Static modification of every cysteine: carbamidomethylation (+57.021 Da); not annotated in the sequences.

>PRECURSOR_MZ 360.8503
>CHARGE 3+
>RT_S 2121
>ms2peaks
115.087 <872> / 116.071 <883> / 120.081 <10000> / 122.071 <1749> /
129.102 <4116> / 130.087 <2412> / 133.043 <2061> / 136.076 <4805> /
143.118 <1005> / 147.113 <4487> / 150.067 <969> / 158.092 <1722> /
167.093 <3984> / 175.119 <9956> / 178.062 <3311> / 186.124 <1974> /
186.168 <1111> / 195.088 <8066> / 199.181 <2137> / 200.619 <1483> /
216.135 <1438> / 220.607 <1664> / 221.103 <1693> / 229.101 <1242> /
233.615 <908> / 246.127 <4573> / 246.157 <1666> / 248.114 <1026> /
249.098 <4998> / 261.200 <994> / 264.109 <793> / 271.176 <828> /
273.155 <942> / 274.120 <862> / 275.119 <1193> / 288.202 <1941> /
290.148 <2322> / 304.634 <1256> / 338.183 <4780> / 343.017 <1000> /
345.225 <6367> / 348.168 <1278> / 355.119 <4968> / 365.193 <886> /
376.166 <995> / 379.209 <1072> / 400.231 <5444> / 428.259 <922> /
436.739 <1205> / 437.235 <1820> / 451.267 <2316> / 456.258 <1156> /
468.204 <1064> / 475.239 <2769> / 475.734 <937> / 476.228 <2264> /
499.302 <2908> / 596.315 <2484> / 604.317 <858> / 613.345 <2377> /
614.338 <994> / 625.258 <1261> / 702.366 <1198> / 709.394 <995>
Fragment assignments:
y(1) +R 175.119
y(2) +L 288.202
y(3) +G 345.225
y(4) +T[Dehydrated] 428.259
y(5) +A 499.302
y(6) +N 613.345
b(2) +GH 195.088
b(3) +C 355.119
b(3)^2+ 178.062
b(4) +L 468.204
y(1)-NH3 158.092
y(2)-NH3 271.176
y(6)-NH3 596.315
y(7)-NH3 709.394
a(2) 167.093
immonium C(cam) 133.043
Best match: GHCLNAT[Dehydrated]GLR [fairly high]
Elemental formula: C44H73N17O13S | Calculated mass: 1079.5294 Da | Backbone bonds with an ion: 8 of 9 | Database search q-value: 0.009 | Species: Bombyx mori | Observed mass: 1079.529 Da | Stretches of unproven order: G1-H2

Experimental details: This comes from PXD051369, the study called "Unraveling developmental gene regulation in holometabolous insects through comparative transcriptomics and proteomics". The analysed material came from Bombyx mori. Developmental time course of the silkworm Bombyx mori covering egg, larval, pupal and adult stages, profiled by paired proteomics and 3' RNA-seq from the same whole-animal samples. Five pooled replicates per timepoint were measured by label-free single-shot proteomics to characterise stage-specific protein dynamics and compare them with transcripts and with Drosophila melanogaster. Conditions of this sample: material: whole animal; time: egg, freshly laid (white); stage: egg. Digestion was done with trypsin. For these measurements the instrument was Orbitrap Exploris 480 and fragmentation was done by HCD.